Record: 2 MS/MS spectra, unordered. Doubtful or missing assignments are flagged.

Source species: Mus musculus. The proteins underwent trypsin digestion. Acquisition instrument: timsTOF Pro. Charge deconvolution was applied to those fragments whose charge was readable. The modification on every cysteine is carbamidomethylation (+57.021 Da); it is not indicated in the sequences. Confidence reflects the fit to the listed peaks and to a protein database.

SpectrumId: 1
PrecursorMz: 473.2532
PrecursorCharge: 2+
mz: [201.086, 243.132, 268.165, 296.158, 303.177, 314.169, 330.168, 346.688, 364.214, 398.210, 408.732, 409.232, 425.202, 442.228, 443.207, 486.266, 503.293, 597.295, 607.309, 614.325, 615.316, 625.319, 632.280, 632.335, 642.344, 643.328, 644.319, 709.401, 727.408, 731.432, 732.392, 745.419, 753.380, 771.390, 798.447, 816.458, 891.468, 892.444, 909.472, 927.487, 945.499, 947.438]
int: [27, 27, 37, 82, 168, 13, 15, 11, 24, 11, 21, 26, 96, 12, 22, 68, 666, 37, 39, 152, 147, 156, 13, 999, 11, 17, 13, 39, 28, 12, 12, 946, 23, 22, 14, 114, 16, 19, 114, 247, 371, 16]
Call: EALEK(lac)QR (0.60); EALEAKER (0.15); anything else (0.25)
Neutral mass: 944.492 Da
Fragment matches (top candidate):
  632.335 y4
  745.419 y5
  503.293 y3
  945.499 precursor
  303.177 y2
  625.319 b5-H2O
  614.325 y4-H2O
  816.458 y6
  425.202 b4-H2O
  296.158 b3-H2O
  486.266 y3-NH3
  727.408 y5-H2O
  243.132 int. LE
  201.086 b2
  753.380 b6-H2O
  771.390 b6
  408.732 y6++
  643.328 b5
  330.168 int. EK(lac)
  798.447 y6-H2O
  314.169 b3

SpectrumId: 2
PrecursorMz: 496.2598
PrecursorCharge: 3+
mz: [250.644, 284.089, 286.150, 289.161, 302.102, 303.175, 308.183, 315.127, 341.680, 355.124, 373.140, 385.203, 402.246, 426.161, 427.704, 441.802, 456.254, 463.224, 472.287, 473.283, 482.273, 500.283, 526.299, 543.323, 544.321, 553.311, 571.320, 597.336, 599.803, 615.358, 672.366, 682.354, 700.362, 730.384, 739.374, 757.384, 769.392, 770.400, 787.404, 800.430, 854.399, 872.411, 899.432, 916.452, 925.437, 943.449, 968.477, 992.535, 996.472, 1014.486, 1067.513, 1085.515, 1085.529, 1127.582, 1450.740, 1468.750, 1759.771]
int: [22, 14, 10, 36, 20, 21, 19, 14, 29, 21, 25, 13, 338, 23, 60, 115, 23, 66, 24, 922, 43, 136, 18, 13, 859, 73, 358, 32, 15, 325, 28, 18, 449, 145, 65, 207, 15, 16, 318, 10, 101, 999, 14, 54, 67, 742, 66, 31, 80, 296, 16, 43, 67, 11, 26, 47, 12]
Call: REK(hib)AEGDAAALNR (0.75); ERK(hib)AEGDAAALNR (0.15)
Neutral mass: 1485.758 Da
Fragment matches (top candidate):
  872.411 b7
  473.283 y4
  544.321 y5
  943.449 b8
  700.362 b5
  571.320 b4
  402.246 y3
  615.358 y6
  787.404 y8
  1014.486 b9
  757.384 b6
  730.384 y7
  500.283 b3
  854.399 b7-H2O
  996.472 b9-H2O
  553.311 b4-H2O
  1085.529 b10
  925.437 b8-H2O
  463.224 b8-H2O++
  739.374 b6-H2O
  427.704 b7-H2O++
  916.452 y9
  482.273 b3-H2O
  289.161 y2
  341.680 b5-H2O++
  672.366 a5
  472.287 a3
  456.254 y4-NH3
  250.644 b3++
  308.183 y6++
  682.354 b5-H2O
  1067.513 b10-H2O
  769.392 y8-H2O
  599.803 b11++
  543.323 a4
  385.203 y8-H2O++
  286.150 b2